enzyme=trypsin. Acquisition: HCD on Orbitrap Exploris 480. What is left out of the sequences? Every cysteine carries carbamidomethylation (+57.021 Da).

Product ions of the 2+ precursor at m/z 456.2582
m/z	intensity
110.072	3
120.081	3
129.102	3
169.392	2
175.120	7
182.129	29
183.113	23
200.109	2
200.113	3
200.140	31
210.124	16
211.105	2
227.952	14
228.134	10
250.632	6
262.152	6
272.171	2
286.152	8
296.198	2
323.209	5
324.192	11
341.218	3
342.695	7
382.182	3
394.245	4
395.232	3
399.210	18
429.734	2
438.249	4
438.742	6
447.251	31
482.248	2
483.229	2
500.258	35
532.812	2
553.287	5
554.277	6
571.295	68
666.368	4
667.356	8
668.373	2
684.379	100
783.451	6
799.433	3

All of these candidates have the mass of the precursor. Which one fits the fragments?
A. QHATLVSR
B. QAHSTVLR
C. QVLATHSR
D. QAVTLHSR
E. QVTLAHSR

Best fit: C

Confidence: 99%
Identified fragments:
175.12 → y1
262.15 → y2
399.21 → y3
500.26 → y4
250.63 → y4^2+
571.30 → y5
286.15 → y5^2+
684.38 → y6
342.70 → y6^2+
783.45 → y7
228.13 → b2
341.22 → b3
382.18 → y3-NH3
482.25 → y4-H2O
483.23 → y4-NH3
553.29 → y5-H2O
554.28 → y5-NH3
666.37 → y6-H2O
667.36 → y6-NH3
210.12 → b2-H2O
211.11 → b2-NH3
323.21 → b3-H2O
324.19 → b3-NH3
394.25 → b4-H2O
395.23 → b4-NH3
200.14 → a2
447.25 → prec-H2O^2+
110.07 → imm(H)